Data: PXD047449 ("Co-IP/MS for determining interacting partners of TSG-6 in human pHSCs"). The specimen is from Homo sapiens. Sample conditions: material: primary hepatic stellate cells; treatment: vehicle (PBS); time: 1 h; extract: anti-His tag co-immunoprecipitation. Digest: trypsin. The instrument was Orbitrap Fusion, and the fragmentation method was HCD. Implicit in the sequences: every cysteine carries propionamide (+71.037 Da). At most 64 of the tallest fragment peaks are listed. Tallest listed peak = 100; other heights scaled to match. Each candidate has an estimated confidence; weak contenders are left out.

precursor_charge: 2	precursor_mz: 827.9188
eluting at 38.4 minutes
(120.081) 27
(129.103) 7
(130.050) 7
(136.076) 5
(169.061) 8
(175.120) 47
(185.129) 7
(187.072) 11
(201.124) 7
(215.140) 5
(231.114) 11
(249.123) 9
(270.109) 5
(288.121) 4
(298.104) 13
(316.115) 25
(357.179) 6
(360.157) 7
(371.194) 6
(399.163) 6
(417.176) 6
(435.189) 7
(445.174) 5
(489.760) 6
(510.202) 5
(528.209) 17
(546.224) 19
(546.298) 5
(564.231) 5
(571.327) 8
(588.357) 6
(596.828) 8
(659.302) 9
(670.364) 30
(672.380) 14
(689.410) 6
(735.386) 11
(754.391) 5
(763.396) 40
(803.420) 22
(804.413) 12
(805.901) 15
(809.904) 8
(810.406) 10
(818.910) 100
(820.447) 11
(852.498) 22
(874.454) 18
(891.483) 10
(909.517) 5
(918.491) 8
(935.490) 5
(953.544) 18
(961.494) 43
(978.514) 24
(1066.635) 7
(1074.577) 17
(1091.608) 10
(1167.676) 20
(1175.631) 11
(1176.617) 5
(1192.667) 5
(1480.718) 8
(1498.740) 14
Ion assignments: imm. F at 120.081, b2-H2O at 169.061, y1 at 175.120, b2 at 187.072, int. LS at 201.124, int. TL at 215.140, int. FT-H2O at 231.114, int. FT at 249.123, a3 at 288.121, b3-H2O at 298.104, b3 at 316.115, int. GEFT at 435.189, b4-H2O at 445.174, y9^2 at 489.760, b5-H2O at 546.224, y10^2 at 546.298, b5 at 564.231, y5-NH3 at 571.327, y5 at 588.357, y11^2 at 596.828, b6-H2O at 659.302, y12^2 at 670.364, y6-NH3 at 672.380, y6 at 689.410, y14-H2O^2 at 754.391, y14^2 at 763.396, y7-NH3 at 803.420, precursor-H2O^2 at 818.910, y7 at 820.447, y8-NH3 at 874.454, y8 at 891.483, y9-NH3 at 961.494, y9 at 978.514, y10-NH3 at 1074.577, y10 at 1091.608, y11-NH3 at 1175.631, y11 at 1192.667, b14 at 1480.718
Candidate: EGEFTLSAMTSGIRR
Certainty: confident
Formula: C69H115N21O24S
Monoisotopic mass: 1653.8145 Da
Precursor mass error: +5.2 ppm
Bond coverage: 11 of 14
Protein: Myosin phosphatase Rho-interacting protein (MPRIP, Q6WCQ1)
Residues: 458-472